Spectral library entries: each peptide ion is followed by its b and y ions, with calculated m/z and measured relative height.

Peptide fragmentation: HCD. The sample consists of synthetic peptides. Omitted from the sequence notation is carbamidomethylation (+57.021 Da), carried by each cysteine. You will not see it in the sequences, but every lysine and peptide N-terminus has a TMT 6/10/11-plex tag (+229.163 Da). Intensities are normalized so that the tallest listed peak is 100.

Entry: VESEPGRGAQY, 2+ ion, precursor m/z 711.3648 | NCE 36
m/z=182.081 | i=4.0 | annotation=y1
m/z=310.140 | i=4.0 | annotation=y2
m/z=329.239 | i=26.0 | annotation=b1
m/z=458.281 | i=28.0 | annotation=b2
m/z=492.769 | i=19.0 | annotation=b7 2+
m/z=521.280 | i=3.0 | annotation=b8 2+
m/z=545.313 | i=19.0 | annotation=b3
m/z=556.799 | i=7.0 | annotation=b9 2+
m/z=594.299 | i=3.0 | annotation=y5
m/z=620.828 | i=24.0 | annotation=b10 2+
m/z=651.321 | i=2.0 | annotation=y6
m/z=674.356 | i=100.0 | annotation=b4
m/z=748.374 | i=97.0 | annotation=y7
m/z=771.409 | i=4.0 | annotation=b5
m/z=828.430 | i=12.0 | annotation=b6
m/z=877.416 | i=6.0 | annotation=y8
m/z=964.448 | i=38.0 | annotation=y9
m/z=1093.491 | i=44.0 | annotation=y10

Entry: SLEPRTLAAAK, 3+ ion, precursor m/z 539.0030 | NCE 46
m/z=317.202 | i=41.0 | annotation=b1
m/z=376.276 | i=25.0 | annotation=y1
m/z=406.745 | i=8.0 | annotation=b5 2+
m/z=430.286 | i=38.0 | annotation=b2
m/z=447.313 | i=27.0 | annotation=y2
m/z=480.314 | i=2.0 | annotation=y7 2+
m/z=518.350 | i=32.0 | annotation=y3
m/z=528.840 | i=37.0 | annotation=y8 2+
m/z=549.329 | i=4.0 | annotation=b8 2+
m/z=559.329 | i=100.0 | annotation=b3
m/z=584.848 | i=2.0 | annotation=b9 2+
m/z=589.387 | i=36.0 | annotation=y4
m/z=620.367 | i=3.0 | annotation=b10 2+
m/z=649.903 | i=1.0 | annotation=y10 2+
m/z=656.382 | i=4.0 | annotation=b4
m/z=702.471 | i=13.0 | annotation=y5
m/z=803.519 | i=13.0 | annotation=y6
m/z=1097.652 | i=2.0 | annotation=b8
m/z=1168.689 | i=2.0 | annotation=b9

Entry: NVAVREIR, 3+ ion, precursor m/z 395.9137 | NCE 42
m/z=175.119 | i=86.0 | annotation=y1
m/z=288.203 | i=61.0 | annotation=y2
m/z=344.213 | i=100.0 | annotation=b1
m/z=372.230 | i=7.0 | annotation=y6 2+
m/z=385.248 | i=17.0 | annotation=b5 2+
m/z=417.246 | i=18.0 | annotation=y3
m/z=421.764 | i=4.0 | annotation=y7 2+
m/z=443.282 | i=83.0 | annotation=b2
m/z=449.769 | i=6.0 | annotation=b6 2+
m/z=514.319 | i=52.0 | annotation=b3
m/z=613.387 | i=8.0 | annotation=b4

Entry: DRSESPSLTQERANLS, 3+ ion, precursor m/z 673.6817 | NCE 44
m/z=106.050 | i=8.0 | annotation=y1
m/z=219.134 | i=5.0 | annotation=y2
m/z=251.153 | i=25.0 | annotation=b2 2+
m/z=294.669 | i=10.0 | annotation=b3 2+
m/z=345.197 | i=100.0 | annotation=b1
m/z=359.190 | i=32.0 | annotation=b4 2+
m/z=402.706 | i=17.0 | annotation=b5 2+
m/z=451.232 | i=5.0 | annotation=b6 2+
m/z=494.749 | i=43.0 | annotation=b7 2+
m/z=501.298 | i=4.0 | annotation=b2
m/z=551.291 | i=19.0 | annotation=b8 2+
m/z=560.315 | i=15.0 | annotation=y5
m/z=588.330 | i=8.0 | annotation=b3
m/z=601.814 | i=15.0 | annotation=b9 2+
m/z=651.836 | i=4.0 | annotation=y12 2+
m/z=665.844 | i=9.0 | annotation=b10 2+
m/z=689.358 | i=12.0 | annotation=y6
m/z=717.373 | i=10.0 | annotation=b4
m/z=730.365 | i=10.0 | annotation=b11 2+
m/z=804.405 | i=7.0 | annotation=b5
m/z=817.416 | i=13.0 | annotation=y7
m/z=837.924 | i=3.0 | annotation=y15 2+
m/z=900.956 | i=3.0 | annotation=b14 2+
m/z=901.458 | i=6.0 | annotation=b6
m/z=918.464 | i=24.0 | annotation=y8
m/z=988.490 | i=8.0 | annotation=b7
m/z=1031.548 | i=9.0 | annotation=y9
m/z=1101.574 | i=5.0 | annotation=b8
m/z=1118.580 | i=7.0 | annotation=y10
m/z=1215.633 | i=8.0 | annotation=y11
m/z=1302.665 | i=4.0 | annotation=y12

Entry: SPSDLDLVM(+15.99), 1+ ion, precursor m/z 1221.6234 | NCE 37
m/z=166.053 | i=2.0 | annotation=y1
m/z=265.122 | i=1.0 | annotation=y2
m/z=317.202 | i=32.0 | annotation=b1
m/z=501.287 | i=5.0 | annotation=b3
m/z=616.314 | i=67.0 | annotation=b4
m/z=729.398 | i=9.0 | annotation=b5
m/z=844.425 | i=100.0 | annotation=b6
m/z=957.509 | i=22.0 | annotation=b7
m/z=1056.578 | i=6.0 | annotation=b8

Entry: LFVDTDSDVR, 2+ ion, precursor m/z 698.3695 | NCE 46
m/z=175.119 | i=51.0 | annotation=y1
m/z=274.187 | i=100.0 | annotation=y2
m/z=343.254 | i=29.0 | annotation=b1
m/z=476.246 | i=8.0 | annotation=y4
m/z=490.323 | i=21.0 | annotation=b2
m/z=589.391 | i=6.0 | annotation=b3
m/z=692.321 | i=5.0 | annotation=y6
m/z=704.418 | i=11.0 | annotation=b4
m/z=920.493 | i=3.0 | annotation=b6

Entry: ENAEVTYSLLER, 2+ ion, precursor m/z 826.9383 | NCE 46
m/z=175.119 | i=77.0 | annotation=y1
m/z=304.162 | i=9.0 | annotation=y2
m/z=359.213 | i=37.0 | annotation=b1
m/z=417.246 | i=7.0 | annotation=y3
m/z=473.256 | i=40.0 | annotation=b2
m/z=530.330 | i=5.0 | annotation=y4
m/z=544.293 | i=34.0 | annotation=b3
m/z=617.362 | i=5.0 | annotation=y5
m/z=673.335 | i=100.0 | annotation=b4
m/z=772.404 | i=32.0 | annotation=b5
m/z=780.425 | i=4.0 | annotation=y6
m/z=873.452 | i=20.0 | annotation=b6
m/z=881.473 | i=4.0 | annotation=y7
m/z=980.541 | i=4.0 | annotation=y8
m/z=1036.515 | i=3.0 | annotation=b7
m/z=1109.584 | i=1.0 | annotation=y9
m/z=1123.547 | i=2.0 | annotation=b8
m/z=1180.621 | i=1.0 | annotation=y10
m/z=1294.664 | i=2.0 | annotation=y11

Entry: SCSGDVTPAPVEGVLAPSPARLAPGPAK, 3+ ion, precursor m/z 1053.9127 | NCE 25
m/z=317.202 | i=7.0 | annotation=b1
m/z=376.276 | i=11.0 | annotation=y1
m/z=477.233 | i=7.0 | annotation=b2
m/z=544.366 | i=6.0 | annotation=y3
m/z=603.880 | i=5.0 | annotation=y10 2+
m/z=695.922 | i=40.0 | annotation=y12 2+
m/z=698.440 | i=46.0 | annotation=y5
m/z=731.441 | i=23.0 | annotation=y13 2+
m/z=736.313 | i=68.0 | annotation=b5
m/z=787.983 | i=13.0 | annotation=y14 2+
m/z=835.382 | i=31.0 | annotation=b6
m/z=866.028 | i=32.0 | annotation=y16 2+
m/z=882.561 | i=5.0 | annotation=y7
m/z=930.549 | i=5.0 | annotation=y17 2+
m/z=936.429 | i=60.0 | annotation=b7
m/z=1028.609 | i=27.0 | annotation=y19 2+
m/z=1104.519 | i=41.0 | annotation=b9
m/z=1112.654 | i=68.0 | annotation=y21 2+
m/z=1163.178 | i=37.0 | annotation=y22 2+
m/z=1196.131 | i=13.0 | annotation=b22 2+
m/z=1212.712 | i=100.0 | annotation=y23 2+
m/z=1231.649 | i=60.0 | annotation=b23 2+
m/z=1298.737 | i=5.0 | annotation=y25 2+
m/z=1300.641 | i=8.0 | annotation=b11
m/z=1308.686 | i=6.0 | annotation=b25 2+
m/z=1390.837 | i=51.0 | annotation=y12
m/z=1392.731 | i=17.0 | annotation=b27 2+
m/z=1422.268 | i=6.0 | annotation=y27 2+
m/z=1429.683 | i=11.0 | annotation=b12
m/z=1461.874 | i=9.0 | annotation=y13

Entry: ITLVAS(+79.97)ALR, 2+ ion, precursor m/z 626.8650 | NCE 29
m/z=175.119 | i=100.0 | annotation=y1
m/z=288.203 | i=15.0 | annotation=y2
m/z=343.254 | i=84.0 | annotation=b1
m/z=359.240 | i=87.0 | annotation=y3
m/z=444.302 | i=26.0 | annotation=b2
m/z=557.386 | i=39.0 | annotation=b3
m/z=656.454 | i=48.0 | annotation=b4
m/z=696.344 | i=6.0 | annotation=y6
m/z=727.492 | i=12.0 | annotation=b5
m/z=910.476 | i=9.0 | annotation=y8
m/z=1078.611 | i=9.0 | annotation=b8

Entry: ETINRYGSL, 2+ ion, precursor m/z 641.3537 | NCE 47
m/z=132.102 | i=23.0 | annotation=y1
m/z=219.134 | i=22.0 | annotation=y2
m/z=276.155 | i=4.0 | annotation=y3
m/z=359.213 | i=55.0 | annotation=b1
m/z=422.248 | i=9.0 | annotation=b5 2+
m/z=439.219 | i=3.0 | annotation=y4
m/z=460.260 | i=100.0 | annotation=b2
m/z=532.290 | i=3.0 | annotation=b7 2+
m/z=573.345 | i=40.0 | annotation=b3
m/z=575.806 | i=3.0 | annotation=b8 2+
m/z=595.320 | i=5.0 | annotation=y5
m/z=687.387 | i=26.0 | annotation=b4
m/z=709.363 | i=9.0 | annotation=y6
m/z=822.447 | i=4.0 | annotation=y7
m/z=923.495 | i=10.0 | annotation=y8

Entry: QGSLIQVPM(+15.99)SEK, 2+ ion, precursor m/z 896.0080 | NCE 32
m/z=358.229 | i=33.3 | annotation=b1
m/z=376.276 | i=33.3 | annotation=y1
m/z=415.250 | i=10.0 | annotation=b2
m/z=502.282 | i=26.7 | annotation=b3
m/z=505.318 | i=13.3 | annotation=y2
m/z=592.350 | i=16.7 | annotation=y3
m/z=615.366 | i=50.0 | annotation=b4
m/z=728.450 | i=56.7 | annotation=b5
m/z=836.439 | i=63.3 | annotation=y5
m/z=856.509 | i=100.0 | annotation=b6
m/z=935.507 | i=10.0 | annotation=y6
m/z=955.577 | i=100.0 | annotation=b7
m/z=1063.566 | i=13.3 | annotation=y7
m/z=1176.650 | i=6.7 | annotation=y8
m/z=1433.787 | i=6.7 | annotation=y11

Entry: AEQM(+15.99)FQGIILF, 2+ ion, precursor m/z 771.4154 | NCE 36
m/z=166.086 | i=9.0 | annotation=y1
m/z=279.170 | i=16.0 | annotation=y2
m/z=301.207 | i=5.0 | annotation=b1
m/z=430.250 | i=12.0 | annotation=b2
m/z=558.308 | i=45.0 | annotation=b3
m/z=705.344 | i=89.0 | annotation=b4
m/z=852.412 | i=39.0 | annotation=b5
m/z=980.471 | i=26.0 | annotation=b6
m/z=1037.492 | i=100.0 | annotation=b7
m/z=1150.576 | i=30.0 | annotation=b8
m/z=1263.661 | i=4.0 | annotation=b9

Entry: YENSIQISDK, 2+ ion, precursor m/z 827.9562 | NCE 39
m/z=376.276 | i=100.0 | annotation=y1
m/z=393.234 | i=31.0 | annotation=b1
m/z=491.303 | i=13.0 | annotation=y2
m/z=522.276 | i=38.0 | annotation=b2
m/z=578.335 | i=40.0 | annotation=y3
m/z=636.319 | i=28.0 | annotation=b3
m/z=691.419 | i=24.0 | annotation=y4
m/z=723.351 | i=45.0 | annotation=b4
m/z=819.477 | i=35.0 | annotation=y5
m/z=836.435 | i=26.0 | annotation=b5
m/z=932.561 | i=7.0 | annotation=y6
m/z=964.494 | i=43.0 | annotation=b6
m/z=1019.593 | i=10.0 | annotation=y7
m/z=1077.578 | i=15.0 | annotation=b7
m/z=1133.636 | i=7.0 | annotation=y8
m/z=1164.610 | i=5.0 | annotation=b8
m/z=1279.637 | i=19.0 | annotation=b9